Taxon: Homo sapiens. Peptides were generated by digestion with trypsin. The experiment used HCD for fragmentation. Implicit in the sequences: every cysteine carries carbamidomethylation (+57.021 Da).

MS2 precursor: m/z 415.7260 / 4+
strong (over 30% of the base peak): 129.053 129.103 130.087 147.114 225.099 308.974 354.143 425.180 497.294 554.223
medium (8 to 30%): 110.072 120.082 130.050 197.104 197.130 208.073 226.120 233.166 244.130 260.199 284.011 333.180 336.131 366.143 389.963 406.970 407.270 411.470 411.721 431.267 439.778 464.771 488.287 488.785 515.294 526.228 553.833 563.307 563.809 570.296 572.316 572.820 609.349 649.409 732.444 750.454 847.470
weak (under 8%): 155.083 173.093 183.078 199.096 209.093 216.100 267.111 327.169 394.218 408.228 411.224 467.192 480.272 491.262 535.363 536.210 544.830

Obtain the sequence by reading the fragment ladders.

Precursor m/z 415.7260, charge 4+, neutral mass 1658.875 Da.

We read the y series from the C-terminus, starting from water plus a proton (19.018):
y1 147.114: +128.096 = K
y2 260.199: +113.085 = L/I
y3 407.270: +147.071 = F
y4 535.363: +128.093 = K
y5 649.409: +114.046 = N
y6 750.454: +101.045 = T
The gap from the last y ion to the whole peptide (MH+) is 909.43, which corresponds to an unresolved gap

b ladder from the N-terminus, baseline proton = 1.007:
b2 225.099: +224.092 = a gap consistent with H + S
b3 354.143: +129.044 = E
b4 425.180: +71.037 = A
b5 554.223: +129.043 = E

Joining the ladders at b 554.223 and y 750.454: 356.21 = an unresolved gap

These steps get as far as [224.092 Da]EAE[356.21 Da]TNKFLK, leaving the gaps open. Any L could be I.

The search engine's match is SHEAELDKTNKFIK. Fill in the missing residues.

The gap of 224.092 is SH, calculated 224.091.
The gap of 356.21 is LDK, calculated 356.206.
Calculated mass 1658.863 Da; observed 1658.875 Da.

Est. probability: 0.99
Labelled peaks:
m/z 129.10: y1-H2O
m/z 225.10: b2
m/z 554.22: b5
m/z 425.18: b4
m/z 354.14: b3
m/z 147.11: y1
m/z 497.29: y8 2+
m/z 130.09: y1-NH3
m/z 553.83: y9 2+
m/z 750.45: y6
m/z 439.78: y7 2+
m/z 120.08: F immonium
m/z 407.27: y3
m/z 260.20: y2
m/z 411.47: prec-NH3 4+
m/z 488.79: y8-NH3 2+
m/z 488.29: y8-H2O 2+
m/z 110.07: H immonium
m/z 526.23: a5
m/z 411.72: prec-NH3 4+ 13C
m/z 197.10: a2
m/z 336.13: b3-H2O
m/z 649.41: y5
m/z 244.13: int DK
m/z 609.35: y10-H2O 2+
m/z 431.27: y7-NH3 2+
m/z 732.44: y6-H2O
m/z 536.21: b5-H2O
m/z 267.11: int HE
m/z 467.19: int HEAE
m/z 544.83: y9-H2O 2+
m/z 491.26: int TNKF
m/z 411.22: prec-H2O 4+
m/z 535.36: y4
m/z 216.10: int TN